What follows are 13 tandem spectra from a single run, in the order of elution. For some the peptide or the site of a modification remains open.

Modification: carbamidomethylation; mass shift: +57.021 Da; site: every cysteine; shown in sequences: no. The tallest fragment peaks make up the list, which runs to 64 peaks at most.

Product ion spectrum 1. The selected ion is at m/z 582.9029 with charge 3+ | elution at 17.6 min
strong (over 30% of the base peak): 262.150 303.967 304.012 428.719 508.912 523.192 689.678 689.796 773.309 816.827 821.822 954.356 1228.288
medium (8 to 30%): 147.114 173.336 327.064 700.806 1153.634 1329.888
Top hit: unassigned

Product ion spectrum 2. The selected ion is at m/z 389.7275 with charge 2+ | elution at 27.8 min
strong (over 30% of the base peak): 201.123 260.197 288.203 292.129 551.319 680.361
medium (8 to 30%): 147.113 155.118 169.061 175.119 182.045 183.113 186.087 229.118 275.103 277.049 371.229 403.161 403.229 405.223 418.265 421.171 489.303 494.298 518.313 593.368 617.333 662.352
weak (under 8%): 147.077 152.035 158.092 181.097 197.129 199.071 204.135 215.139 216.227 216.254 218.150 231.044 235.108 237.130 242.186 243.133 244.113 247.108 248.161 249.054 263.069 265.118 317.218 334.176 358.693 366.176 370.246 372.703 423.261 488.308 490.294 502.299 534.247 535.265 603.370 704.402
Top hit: GQVAYIK (strong)
Calculated mass: 777.4385 Da | Matched intensity: 15% | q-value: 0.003 | Protein match: Adaptin ear-binding coat-associated protein 2 (NECAP2, Q5E9Q4)
Peak assignments: 147.11 -> y1, 158.09 -> a2, 169.06 -> b2-NH3, 186.09 -> b2, 242.19 -> y2-H2O, 260.20 -> y2, 423.26 -> y3, 494.30 -> y4, 593.37 -> y5, 704.40 -> y6-NH3

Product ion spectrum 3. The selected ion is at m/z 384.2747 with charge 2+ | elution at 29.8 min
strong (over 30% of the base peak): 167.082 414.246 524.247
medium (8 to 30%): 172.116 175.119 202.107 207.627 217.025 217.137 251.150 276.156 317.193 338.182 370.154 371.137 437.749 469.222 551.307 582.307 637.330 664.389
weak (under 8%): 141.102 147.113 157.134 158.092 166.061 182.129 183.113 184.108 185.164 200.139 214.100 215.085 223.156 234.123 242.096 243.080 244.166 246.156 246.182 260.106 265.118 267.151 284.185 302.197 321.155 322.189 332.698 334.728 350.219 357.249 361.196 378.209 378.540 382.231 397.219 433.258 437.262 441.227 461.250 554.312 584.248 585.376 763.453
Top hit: unknown

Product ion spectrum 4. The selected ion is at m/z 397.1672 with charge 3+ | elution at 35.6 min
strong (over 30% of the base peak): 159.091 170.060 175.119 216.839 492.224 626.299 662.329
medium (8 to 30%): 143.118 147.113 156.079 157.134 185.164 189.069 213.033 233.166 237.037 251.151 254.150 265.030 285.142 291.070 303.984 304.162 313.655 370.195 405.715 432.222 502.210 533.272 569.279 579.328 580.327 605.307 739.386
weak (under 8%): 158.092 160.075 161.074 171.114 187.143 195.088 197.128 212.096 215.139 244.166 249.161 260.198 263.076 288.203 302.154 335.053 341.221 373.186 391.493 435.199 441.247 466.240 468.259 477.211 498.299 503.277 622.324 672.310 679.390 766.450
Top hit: not identified
Part of the spectrum fits: MGLGMER, 2+, precursor 397.19. Ions: 175.12 -> y1, 189.07 -> b2, 302.15 -> b3, 304.16 -> y2, 435.20 -> y3, 492.22 -> y4, 605.31 -> y5, 662.33 -> y6

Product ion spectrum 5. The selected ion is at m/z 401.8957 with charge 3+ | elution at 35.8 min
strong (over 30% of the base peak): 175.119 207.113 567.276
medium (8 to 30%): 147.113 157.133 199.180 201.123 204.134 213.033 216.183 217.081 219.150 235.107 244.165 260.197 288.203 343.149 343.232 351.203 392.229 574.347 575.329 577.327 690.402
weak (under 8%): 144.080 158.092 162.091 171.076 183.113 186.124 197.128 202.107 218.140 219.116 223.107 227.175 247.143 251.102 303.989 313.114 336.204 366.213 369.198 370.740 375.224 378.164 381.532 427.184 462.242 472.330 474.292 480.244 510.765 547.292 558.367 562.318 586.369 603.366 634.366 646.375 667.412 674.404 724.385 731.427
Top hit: KHTLSYVDIK (moderate)
Peak assignments: 147.11 -> y1, 260.20 -> y2, 375.22 -> y3, 474.29 -> y4, 724.39 -> y6

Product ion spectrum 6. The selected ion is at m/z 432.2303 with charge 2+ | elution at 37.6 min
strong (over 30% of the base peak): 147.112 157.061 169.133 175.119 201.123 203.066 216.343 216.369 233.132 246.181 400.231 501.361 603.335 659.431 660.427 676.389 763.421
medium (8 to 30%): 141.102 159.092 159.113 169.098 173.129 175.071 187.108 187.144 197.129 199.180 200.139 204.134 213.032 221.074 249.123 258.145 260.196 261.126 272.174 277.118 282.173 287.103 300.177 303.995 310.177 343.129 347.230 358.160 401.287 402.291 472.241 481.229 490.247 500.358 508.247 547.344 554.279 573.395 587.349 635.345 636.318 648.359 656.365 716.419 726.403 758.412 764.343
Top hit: M[Oxidation]LLEDVK (moderate); else M[Oxidation]ILDEVK (very weak)
Peak assignments under the best match: 147.11 -> y1, 197.13 -> b2-CH4SO, 233.13 -> a2, 246.18 -> y2, 261.13 -> b2, 358.16 -> internal-LED, 400.23 -> p-CH4SO^2+, 472.24 -> y4-H2O, 490.25 -> y4, 554.28 -> b5-CH4SO, 603.34 -> y5, 716.42 -> y6

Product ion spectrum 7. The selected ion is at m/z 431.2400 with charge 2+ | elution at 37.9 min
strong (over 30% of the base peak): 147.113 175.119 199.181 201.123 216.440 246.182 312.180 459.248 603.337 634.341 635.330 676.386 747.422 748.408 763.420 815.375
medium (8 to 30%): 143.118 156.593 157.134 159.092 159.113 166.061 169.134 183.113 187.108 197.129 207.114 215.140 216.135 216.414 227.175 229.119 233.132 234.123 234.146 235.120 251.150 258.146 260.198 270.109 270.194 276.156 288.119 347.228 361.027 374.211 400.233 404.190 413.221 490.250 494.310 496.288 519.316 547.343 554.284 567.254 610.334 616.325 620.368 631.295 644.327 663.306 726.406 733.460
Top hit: none found

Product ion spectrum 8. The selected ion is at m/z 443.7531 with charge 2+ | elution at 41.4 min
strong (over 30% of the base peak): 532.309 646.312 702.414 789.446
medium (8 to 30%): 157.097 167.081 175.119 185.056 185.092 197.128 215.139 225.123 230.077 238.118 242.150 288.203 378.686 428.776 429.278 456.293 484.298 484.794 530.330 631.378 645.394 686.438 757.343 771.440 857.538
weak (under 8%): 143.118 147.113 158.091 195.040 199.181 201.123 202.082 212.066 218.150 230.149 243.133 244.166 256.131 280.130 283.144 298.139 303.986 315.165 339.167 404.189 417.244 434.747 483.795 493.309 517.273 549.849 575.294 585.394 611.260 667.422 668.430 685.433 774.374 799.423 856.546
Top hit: PSATLELR (strong)
Calculated mass: 885.4920 Da | Matched intensity: 50%
Peak assignments: 157.10 -> a2, 158.09 -> y1-NH3, 167.08 -> b2-H2O, 175.12 -> y1, 185.09 -> b2, 197.13 -> internal-TL-H2O, 215.14 -> internal-TL, 225.12 -> internal-LE-H2O, 238.12 -> b3-H2O, 243.13 -> internal-LE, 256.13 -> b3, 288.20 -> y2, 339.17 -> b4-H2O, 417.24 -> y3, 434.75 -> p-H2O^2+, 530.33 -> y4, 631.38 -> y5, 702.41 -> y6, 771.44 -> y7-H2O, 789.45 -> y7

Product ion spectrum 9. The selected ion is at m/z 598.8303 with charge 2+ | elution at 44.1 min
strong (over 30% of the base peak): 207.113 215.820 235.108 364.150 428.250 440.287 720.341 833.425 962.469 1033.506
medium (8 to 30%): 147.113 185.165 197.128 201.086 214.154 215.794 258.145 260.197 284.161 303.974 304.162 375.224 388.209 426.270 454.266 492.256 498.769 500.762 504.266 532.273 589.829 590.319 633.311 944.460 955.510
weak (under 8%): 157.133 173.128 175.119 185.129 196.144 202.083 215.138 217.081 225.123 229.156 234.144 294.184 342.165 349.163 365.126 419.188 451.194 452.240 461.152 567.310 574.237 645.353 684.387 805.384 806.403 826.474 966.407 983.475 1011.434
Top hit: QIESEGIPPVK (weak)
Peak assignments: 147.11 -> y1, 214.15 -> a2, 225.12 -> b2-NH3, 229.16 -> y2-NH3, 440.29 -> y4, 589.83 -> p-H2O^2+, 590.32 -> p-NH3^2+, 826.47 -> y8, 955.51 -> y9, 1033.51 -> b10-NH3
Another precursor seems to contribute: YAELSEEDLK, 2+, precursor 598.79. Ions: 235.11 -> b2, 260.20 -> y2, 364.15 -> b3, 375.22 -> y3, 504.27 -> y4, 633.31 -> y5, 720.34 -> y6, 833.43 -> y7, 962.47 -> y8

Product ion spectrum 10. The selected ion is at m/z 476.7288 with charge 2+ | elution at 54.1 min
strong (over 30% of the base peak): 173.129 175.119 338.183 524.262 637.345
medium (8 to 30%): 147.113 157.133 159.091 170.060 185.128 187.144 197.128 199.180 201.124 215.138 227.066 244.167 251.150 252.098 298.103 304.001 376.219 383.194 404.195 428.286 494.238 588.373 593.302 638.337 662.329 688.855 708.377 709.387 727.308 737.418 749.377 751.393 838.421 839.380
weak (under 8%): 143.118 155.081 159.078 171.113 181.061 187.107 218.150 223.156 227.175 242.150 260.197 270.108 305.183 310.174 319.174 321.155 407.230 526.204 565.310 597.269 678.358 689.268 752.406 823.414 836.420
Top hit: no confident match

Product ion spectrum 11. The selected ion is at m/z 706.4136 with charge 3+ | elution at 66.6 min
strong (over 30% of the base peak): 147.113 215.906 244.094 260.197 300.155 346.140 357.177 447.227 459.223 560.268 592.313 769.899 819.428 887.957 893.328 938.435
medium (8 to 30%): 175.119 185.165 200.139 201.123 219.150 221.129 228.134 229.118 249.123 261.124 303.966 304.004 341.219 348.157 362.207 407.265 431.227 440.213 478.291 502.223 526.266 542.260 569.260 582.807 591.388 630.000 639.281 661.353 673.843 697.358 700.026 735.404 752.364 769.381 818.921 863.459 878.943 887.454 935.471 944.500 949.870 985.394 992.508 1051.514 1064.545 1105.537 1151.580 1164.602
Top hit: not identified

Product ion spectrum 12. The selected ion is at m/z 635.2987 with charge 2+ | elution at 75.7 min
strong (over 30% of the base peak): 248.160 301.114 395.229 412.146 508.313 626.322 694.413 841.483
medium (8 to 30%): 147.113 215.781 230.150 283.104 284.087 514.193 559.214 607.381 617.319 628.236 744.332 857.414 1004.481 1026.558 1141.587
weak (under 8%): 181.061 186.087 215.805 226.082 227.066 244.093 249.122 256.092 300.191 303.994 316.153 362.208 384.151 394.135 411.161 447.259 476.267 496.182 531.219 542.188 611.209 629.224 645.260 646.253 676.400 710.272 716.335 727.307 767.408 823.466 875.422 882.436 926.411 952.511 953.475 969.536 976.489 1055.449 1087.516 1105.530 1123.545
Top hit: unidentified
Part of the spectrum fits: QDGQFSVLFTK, 2+, precursor 635.33. Ions: 147.11 -> y1, 244.09 -> b2, 248.16 -> y2, 301.11 -> b3, 395.23 -> y3, 508.31 -> y4, 607.38 -> y5, 694.41 -> y6, 841.48 -> y7, 875.42 -> b8, 969.54 -> y8, 1026.56 -> y9, 1123.55 -> b10, 1141.59 -> y10

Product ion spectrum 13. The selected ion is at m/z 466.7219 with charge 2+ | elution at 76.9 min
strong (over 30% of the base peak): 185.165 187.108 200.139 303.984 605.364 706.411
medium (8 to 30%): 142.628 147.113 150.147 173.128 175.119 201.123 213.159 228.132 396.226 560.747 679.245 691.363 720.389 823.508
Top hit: no confident match

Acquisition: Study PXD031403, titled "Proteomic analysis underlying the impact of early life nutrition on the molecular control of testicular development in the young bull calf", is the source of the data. Sample origin: Bos taurus. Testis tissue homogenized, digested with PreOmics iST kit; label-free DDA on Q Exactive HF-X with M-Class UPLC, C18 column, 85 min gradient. The sample: material: testes parenchyma. Enzyme used for proteolysis: trypsin. Fragment ions were generated by HCD.